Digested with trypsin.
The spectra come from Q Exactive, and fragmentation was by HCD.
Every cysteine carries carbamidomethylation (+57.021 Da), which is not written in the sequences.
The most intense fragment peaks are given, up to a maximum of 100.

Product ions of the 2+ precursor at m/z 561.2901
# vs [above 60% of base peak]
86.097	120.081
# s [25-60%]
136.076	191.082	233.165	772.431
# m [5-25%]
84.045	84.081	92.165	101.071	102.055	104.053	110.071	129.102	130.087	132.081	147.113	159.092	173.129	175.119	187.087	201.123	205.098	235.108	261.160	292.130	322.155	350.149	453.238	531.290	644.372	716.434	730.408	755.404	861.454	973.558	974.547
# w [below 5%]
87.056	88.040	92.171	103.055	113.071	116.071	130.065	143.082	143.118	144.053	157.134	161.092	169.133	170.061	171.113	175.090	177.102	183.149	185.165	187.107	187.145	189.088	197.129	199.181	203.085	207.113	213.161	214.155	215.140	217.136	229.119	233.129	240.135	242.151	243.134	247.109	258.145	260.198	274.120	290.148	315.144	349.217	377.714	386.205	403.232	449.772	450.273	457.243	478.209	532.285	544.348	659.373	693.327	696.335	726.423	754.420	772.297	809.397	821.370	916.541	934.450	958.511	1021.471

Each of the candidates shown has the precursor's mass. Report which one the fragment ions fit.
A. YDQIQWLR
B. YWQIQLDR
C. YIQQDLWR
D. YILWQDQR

It's B: YWQIQLDR.

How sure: 99%
Peak labels: y1 = 175.119 | y2 = 290.148 | y3 = 403.232 | y4 = 531.290 | y5 = 644.372 | y6 = 772.431 | y7 = 958.511 | b2 = 350.149 | b3 = 478.209 | y3-NH3 = 386.205 | y6-H2O = 754.420 | y6-NH3 = 755.404 | y6-H2O++ = 377.714 | a2 = 322.155 | Imm-Q-NH3 = 84.045 | Imm-L/I = 86.097 | Imm-D = 88.040 | Imm-Q = 101.071 | Imm-Y = 136.076 | Imm-W = 159.092